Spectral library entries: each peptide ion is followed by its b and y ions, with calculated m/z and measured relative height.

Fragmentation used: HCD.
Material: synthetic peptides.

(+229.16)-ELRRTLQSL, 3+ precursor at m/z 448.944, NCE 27
peak 219.134 I=17 (y2)
peak 359.213 I=50 (b1)
peak 437.267 I=17 (y7^2)
peak 493.809 I=100 (y8^2)

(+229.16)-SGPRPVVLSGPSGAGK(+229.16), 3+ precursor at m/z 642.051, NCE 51
peak 314.192 I=27 (b4^2)
peak 317.202 I=61 (b1)
peak 362.719 I=14 (b5^2)
peak 373.224 I=7 (y6^2)
peak 374.224 I=100 (b2)
peak 376.276 I=37 (y1)
peak 412.253 I=22 (b6^2)
peak 433.297 I=69 (y2)
peak 461.787 I=15 (b7^2)
peak 471.276 I=8 (b3)
peak 504.334 I=49 (y3)
peak 518.329 I=7 (b8^2)
peak 561.356 I=54 (y4)
peak 561.845 I=7 (b9^2)
peak 590.356 I=15 (b10^2)
peak 627.378 I=15 (b4)
peak 638.882 I=2 (b11^2)
peak 648.388 I=59 (y5)
peak 649.388 I=12 (y12^2)
peak 682.398 I=3 (b12^2)
peak 724.430 I=5 (b5)
peak 745.441 I=15 (y6)
peak 746.428 I=5 (b14^2)
peak 802.462 I=14 (y7)
peak 823.499 I=10 (b6)
peak 889.494 I=10 (y8)
peak 922.567 I=12 (b7)
peak 1002.578 I=3 (y9)
peak 1035.651 I=3 (b8)
peak 1122.683 I=3 (b9)
peak 1179.705 I=8 (b10)

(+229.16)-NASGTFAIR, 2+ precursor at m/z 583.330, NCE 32
peak 175.119 I=63 (y1)
peak 288.203 I=4 (y2)
peak 344.213 I=17 (b1)
peak 359.240 I=3 (y3)
peak 415.250 I=11 (b2)
peak 502.282 I=7 (b3)
peak 506.309 I=4 (y4)
peak 559.304 I=8 (b4)
peak 607.356 I=2 (y5)
peak 660.351 I=43 (b5)
peak 664.378 I=9 (y6)
peak 751.410 I=20 (y7)
peak 807.420 I=55 (b6)
peak 822.447 I=44 (y8)
peak 878.457 I=100 (b7)
peak 991.541 I=32 (b8)

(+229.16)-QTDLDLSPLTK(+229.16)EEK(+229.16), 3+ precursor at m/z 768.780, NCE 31
peak 358.229 I=30 (b1)
peak 376.276 I=24 (y1)
peak 459.276 I=11 (b2)
peak 496.313 I=6 (y4^2)
peak 505.318 I=14 (y2)
peak 546.837 I=14 (y5^2)
peak 574.303 I=54 (b3)
peak 634.361 I=15 (y3)
peak 651.905 I=70 (y7^2)
peak 687.387 I=10 (b4)
peak 695.421 I=23 (y8^2)
peak 751.963 I=100 (y9^2)
peak 802.414 I=74 (b5)
peak 809.477 I=16 (y10^2)
peak 835.990 I=12 (b11^2)
peak 866.019 I=66 (y11^2)
peak 900.511 I=21 (b12^2)
peak 915.498 I=12 (b6)
peak 923.532 I=14 (y12^2)
peak 965.033 I=18 (b13^2)
peak 974.056 I=54 (y13^2)
peak 991.619 I=7 (y4)
peak 1002.531 I=33 (b7)
peak 1092.667 I=9 (y5)
peak 1205.751 I=4 (y6)
peak 1302.803 I=20 (y7)
peak 1389.835 I=5 (y8)

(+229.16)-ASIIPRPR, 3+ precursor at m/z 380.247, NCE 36
peak 175.119 I=68 (y1)
peak 263.166 I=21 (y4^2)
peak 272.172 I=27 (y2)
peak 301.207 I=13 (b1)
peak 319.708 I=7 (y5^2)
peak 388.239 I=85 (b2)
peak 419.767 I=18 (y7^2)
peak 434.284 I=4 (b6^2)
peak 482.811 I=9 (b7^2)
peak 501.323 I=100 (b3)
peak 525.326 I=45 (y4)
peak 614.407 I=11 (b4)
peak 638.410 I=7 (y5)
peak 838.526 I=5 (y7)

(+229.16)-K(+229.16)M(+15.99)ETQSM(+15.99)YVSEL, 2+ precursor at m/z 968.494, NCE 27
peak 348.177 I=4 (y3)
peak 447.245 I=2 (y4)
peak 587.428 I=3 (b1)
peak 590.326 I=3 (b6^2)
peak 610.308 I=2 (y5)
peak 663.844 I=16 (b7^2)
peak 734.464 I=1 (b2)
peak 745.375 I=47 (b8^2)
peak 794.909 I=100 (b9^2)
peak 838.425 I=31 (b10^2)
peak 863.506 I=2 (b3)
peak 902.947 I=51 (b11^2)
peak 964.554 I=2 (b4)
peak 1092.612 I=4 (b5)
peak 1179.644 I=2 (b6)
peak 1326.680 I=3 (b7)
peak 1489.743 I=1 (b8)

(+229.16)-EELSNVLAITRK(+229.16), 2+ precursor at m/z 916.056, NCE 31
peak 359.213 I=71 (b1)
peak 376.276 I=67 (y1)
peak 488.255 I=100 (b2)
peak 515.353 I=6 (y7^2)
peak 532.377 I=11 (y2)
peak 601.339 I=67 (b3)
peak 633.424 I=30 (y3)
peak 672.432 I=39 (y10^2)
peak 688.371 I=35 (b4)
peak 728.422 I=45 (b11^2)
peak 736.954 I=62 (y11^2)
peak 746.509 I=28 (y4)
peak 802.414 I=46 (b5)
peak 817.546 I=45 (y5)
peak 901.483 I=65 (b6)
peak 930.630 I=67 (y6)
peak 1014.567 I=41 (b7)
peak 1029.698 I=28 (y7)
peak 1085.604 I=37 (b8)
peak 1143.741 I=39 (y8)
peak 1198.688 I=30 (b9)
peak 1230.773 I=86 (y9)
peak 1299.736 I=7 (b10)
peak 1343.857 I=57 (y10)
peak 1455.837 I=33 (b11)
peak 1472.900 I=48 (y11)